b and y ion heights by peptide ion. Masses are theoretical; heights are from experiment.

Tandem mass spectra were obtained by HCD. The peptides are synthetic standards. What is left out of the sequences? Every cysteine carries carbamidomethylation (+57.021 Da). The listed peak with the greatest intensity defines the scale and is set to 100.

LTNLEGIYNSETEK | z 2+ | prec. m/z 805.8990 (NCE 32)
(147.113;5) y1
(215.139;17) b2
(276.155;5) y2
(329.182;53) b3
(377.203;21) y3
(442.266;11) b4
(492.238;1) y8(2+)
(506.246;9) y4
(571.309;5) b5
(585.270;1) y10(2+)
(593.278;28) y5
(628.330;4) b6
(641.812;1) y11(2+)
(707.321;29) y6
(741.414;2) b7
(870.384;74) y7
(983.468;15) y8
(1040.490;100) y9
(1169.532;65) y10
(1282.616;16) y11
(1396.659;11) y12
(1497.707;2) y13

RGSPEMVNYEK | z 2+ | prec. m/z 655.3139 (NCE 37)
(147.113;39) y1
(276.155;22) y2
(301.162;5) b3
(329.652;4) b6(2+)
(379.187;7) b7(2+)
(436.208;4) b8(2+)
(439.219;19) y3
(517.740;5) b9(2+)
(527.257;52) b5
(553.262;8) y4
(652.330;4) y5
(658.298;83) b6
(757.366;47) b7
(783.371;3) y6
(871.409;100) b8
(1009.466;2) y8
(1034.472;17) b9
(1163.515;18) b10

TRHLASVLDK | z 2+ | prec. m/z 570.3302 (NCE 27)
(147.113;83) y1
(258.156;11) b2
(262.140;70) y2
(333.688;13) b6(2+)
(375.224;27) y3
(383.222;23) b7(2+)
(439.764;40) b8(2+)
(474.292;6) y4
(497.277;56) b9(2+)
(508.299;17) b4
(519.806;8) y9(2+)
(561.324;100) y5
(579.336;19) b5
(632.361;13) y6
(666.368;10) b6
(765.437;36) b7
(878.521;67) b8
(882.504;16) y8
(993.548;82) b9

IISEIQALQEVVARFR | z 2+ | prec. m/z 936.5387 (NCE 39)
(175.119;57) y1
(227.175;100) b2
(314.207;51) b3
(322.187;30) y2
(443.250;74) b4
(478.288;6) y3
(549.326;14) y4
(556.334;17) b5
(559.327;7) y9(2+)
(594.846;13) y10(2+)
(648.394;12) y5
(658.875;25) y11(2+)
(684.393;9) b6
(715.417;49) y12(2+)
(747.462;22) y6
(755.430;15) b7
(779.939;7) y13(2+)
(823.455;44) y14(2+)
(849.483;3) b15(2+)
(868.514;4) b8
(876.505;18) y7
(879.997;21) y15(2+)
(1004.564;23) y8
(1117.648;26) y9
(1188.685;33) y10
(1316.743;23) y11
(1429.827;7) y12
(1550.890;4) b14
(1558.870;3) y13
(1645.902;11) y14
(1697.958;5) b15

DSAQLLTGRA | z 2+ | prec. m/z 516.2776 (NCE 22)
(203.066;11) b2
(246.156;2) y2
(259.158;1) y5(2+)
(274.103;9) b3
(303.178;29) y3
(315.700;1) y6(2+)
(379.730;15) y7(2+)
(402.162;38) b4
(404.225;71) y4
(415.248;17) y8(2+)
(458.764;1) y9(2+)
(471.754;19) b9(2+)
(515.246;42) b5
(517.309;100) y5
(628.330;19) b6
(630.393;67) y6
(729.378;8) b7
(758.452;22) y7
(786.399;1) b8
(829.489;8) y8

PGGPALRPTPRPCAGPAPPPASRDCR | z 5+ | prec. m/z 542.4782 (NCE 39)
(155.081;30) b2
(175.119;22) y1
(212.103;19) b3
(325.193;3) b7(2+)
(335.150;100) y2
(380.193;7) b5
(431.203;3) y7(2+)
(450.177;2) y3
(479.730;13) y8(2+)
(495.930;12) b15(3+)
(528.256;31) y9(2+)
(536.917;2) y15(3+)
(551.960;6) b17(3+)
(563.775;5) y10(2+)
(612.301;10) y11(2+)
(621.302;13) y17(3+)
(640.812;8) y12(2+)
(676.330;10) y13(2+)
(687.335;17) y19(3+)
(693.310;4) y5
(743.391;22) b15(2+)
(764.347;6) y6
(804.872;9) y15(2+)
(827.436;7) b17(2+)
(861.400;7) y7
(958.452;4) y8
(1126.542;5) y10